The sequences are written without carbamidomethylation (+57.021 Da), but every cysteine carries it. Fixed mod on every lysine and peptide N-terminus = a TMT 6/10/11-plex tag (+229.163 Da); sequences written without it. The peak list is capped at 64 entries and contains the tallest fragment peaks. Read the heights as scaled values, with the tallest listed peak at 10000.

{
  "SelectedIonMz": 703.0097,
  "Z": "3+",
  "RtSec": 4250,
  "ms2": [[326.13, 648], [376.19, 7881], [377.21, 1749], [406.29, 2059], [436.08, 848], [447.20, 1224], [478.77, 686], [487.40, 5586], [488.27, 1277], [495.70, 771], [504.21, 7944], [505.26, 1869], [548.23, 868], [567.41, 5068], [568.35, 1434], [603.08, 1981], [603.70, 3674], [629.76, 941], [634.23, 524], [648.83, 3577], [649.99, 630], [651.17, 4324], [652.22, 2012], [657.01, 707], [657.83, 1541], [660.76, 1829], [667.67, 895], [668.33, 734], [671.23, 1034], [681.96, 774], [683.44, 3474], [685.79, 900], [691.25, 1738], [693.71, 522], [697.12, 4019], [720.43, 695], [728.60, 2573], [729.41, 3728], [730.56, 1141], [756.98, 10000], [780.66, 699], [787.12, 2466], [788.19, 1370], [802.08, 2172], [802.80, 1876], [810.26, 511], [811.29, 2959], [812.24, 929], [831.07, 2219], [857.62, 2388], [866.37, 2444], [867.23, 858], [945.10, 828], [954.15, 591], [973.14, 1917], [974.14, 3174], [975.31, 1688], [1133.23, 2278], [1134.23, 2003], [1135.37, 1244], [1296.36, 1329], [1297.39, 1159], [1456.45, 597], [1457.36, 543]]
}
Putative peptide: LSNNEWCYCFQK 0.99
PTMs: only the fixed ones | Elemental formula: C88[13C]8H141N21[15N]2O26S2 | Explained intensity: 58% | Backbone bonds with an ion: 7 of 11 | From protein: Testican-1 (Spock1, Q62288) | Protein positions: 299-310 | Protein's organism: Mus musculus | Measured neutral mass: 2106.007 Da
Annotated peaks:
m/z 504.21: y2
m/z 376.19: y1
m/z 487.40: b6(2+) or y5(2+)
m/z 567.41: y6(2+) or b7(2+)
m/z 651.17: y3
m/z 697.12: prec-H2O(3+)
m/z 648.83: b8(2+)
m/z 974.14: y5
m/z 811.29: y4
m/z 728.60: b9(2+)
m/z 787.12: b5
m/z 866.37: b11(2+)
m/z 1133.23: b7
m/z 802.08: b10(2+)
m/z 406.29: y4(2+)
m/z 652.22: y3 M+1
m/z 973.14: b6
m/z 505.26: y2 M+1
m/z 660.76: y7(2+)
m/z 377.21: y1 M+1
m/z 975.31: y5 M+1
m/z 788.19: b5 M+1
m/z 1296.36: b8
m/z 1297.39: b8 M+1
m/z 812.24: y4 M+1
m/z 326.13: y3(2+)
m/z 1456.45: b9
m/z 1457.36: b9 M+1
m/z 634.23: y3-NH3

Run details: Biological source: Mus musculus. The peptides result from digestion with trypsin. Fragmentation: CID. Fragments were measured at unit resolution, so match them within 0.5 m/z.